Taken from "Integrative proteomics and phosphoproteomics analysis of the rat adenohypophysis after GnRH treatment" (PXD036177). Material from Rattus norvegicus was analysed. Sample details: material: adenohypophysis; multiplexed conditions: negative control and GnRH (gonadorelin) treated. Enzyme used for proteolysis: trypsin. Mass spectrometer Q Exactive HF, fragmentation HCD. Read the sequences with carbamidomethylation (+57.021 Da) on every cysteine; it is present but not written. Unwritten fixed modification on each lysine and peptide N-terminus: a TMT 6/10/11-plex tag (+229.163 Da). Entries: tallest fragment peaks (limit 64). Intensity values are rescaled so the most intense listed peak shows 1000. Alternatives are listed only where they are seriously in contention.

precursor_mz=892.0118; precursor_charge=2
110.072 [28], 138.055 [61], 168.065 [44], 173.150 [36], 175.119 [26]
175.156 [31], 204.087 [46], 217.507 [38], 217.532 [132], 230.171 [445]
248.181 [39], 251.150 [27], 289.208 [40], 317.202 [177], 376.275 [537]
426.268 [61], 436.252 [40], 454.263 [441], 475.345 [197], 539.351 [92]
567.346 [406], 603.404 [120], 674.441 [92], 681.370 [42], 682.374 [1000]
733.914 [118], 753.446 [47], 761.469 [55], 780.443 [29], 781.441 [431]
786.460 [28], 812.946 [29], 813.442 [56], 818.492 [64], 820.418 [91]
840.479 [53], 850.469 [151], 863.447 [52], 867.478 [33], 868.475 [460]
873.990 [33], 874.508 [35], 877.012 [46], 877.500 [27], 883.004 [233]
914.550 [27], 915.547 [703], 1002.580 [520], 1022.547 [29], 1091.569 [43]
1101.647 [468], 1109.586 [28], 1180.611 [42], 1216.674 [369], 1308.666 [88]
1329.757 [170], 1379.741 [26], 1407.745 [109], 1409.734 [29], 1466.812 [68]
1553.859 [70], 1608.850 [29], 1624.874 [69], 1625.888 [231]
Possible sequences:
1) SHIDVSPGSAQVK (0.99)
Theoretical neutral mass: 1782.0041 Da | Error: +2.7 ppm | Intensity explained: 85% | Bonds covered: 12 of 12 | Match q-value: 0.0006 | Residues whose order the peaks leave open: none
Peak assignments:
110.072 [28] <immonium H>, 138.055 [61] <?>, 168.065 [44] <?>, 173.150 [36] <?>, 175.119 [26] <?>
175.156 [31] <?>, 204.087 [46] <?>, 217.507 [38] <?>, 217.532 [132] <?>, 230.171 [445] <intact tag>
248.181 [39] <?>, 251.150 [27] <int HI>, 289.208 [40] <a1+>, 317.202 [177] <b1+>, 376.275 [537] <y1+>
426.268 [61] <a2+>, 436.252 [40] <b2-H2O+>, 454.263 [441] <b2+>, 475.345 [197] <y2+>, 539.351 [92] <a3+>
567.346 [406] <b3+>, 603.404 [120] <y3+>, 674.441 [92] <y4+>, 681.370 [42] <?>, 682.374 [1000] <b4+>
733.914 [118] <y12++>, 753.446 [47] <a5+>, 761.469 [55] <y5+>, 780.443 [29] <?>, 781.441 [431] <b5+>
786.460 [28] <?>, 812.946 [29] <?>, 813.442 [56] <?>, 818.492 [64] <y6+>, 820.418 [91] <?>
840.479 [53] <a6+>, 850.469 [151] <b6-H2O+>, 863.447 [52] <?>, 867.478 [33] <?>, 868.475 [460] <b6+>
873.990 [33] <?>, 874.508 [35] <?>, 877.012 [46] <?>, 877.500 [27] <?>, 883.004 [233] <precursor-H2O++>
914.550 [27] <?>, 915.547 [703] <y7+>, 1002.580 [520] <y8+>, 1022.547 [29] <b8+>, 1091.569 [43] <b9-H2O+>
1101.647 [468] <y9+>, 1109.586 [28] <b9+>, 1180.611 [42] <b10+>, 1216.674 [369] <y10+>, 1308.666 [88] <b11+>
1329.757 [170] <y11+>, 1379.741 [26] <a12+>, 1407.745 [109] <b12+>, 1409.734 [29] <?>, 1466.812 [68] <y12+>
1553.859 [70] <?>, 1608.850 [29] <?>, 1624.874 [69] <?>, 1625.888 [231] <?>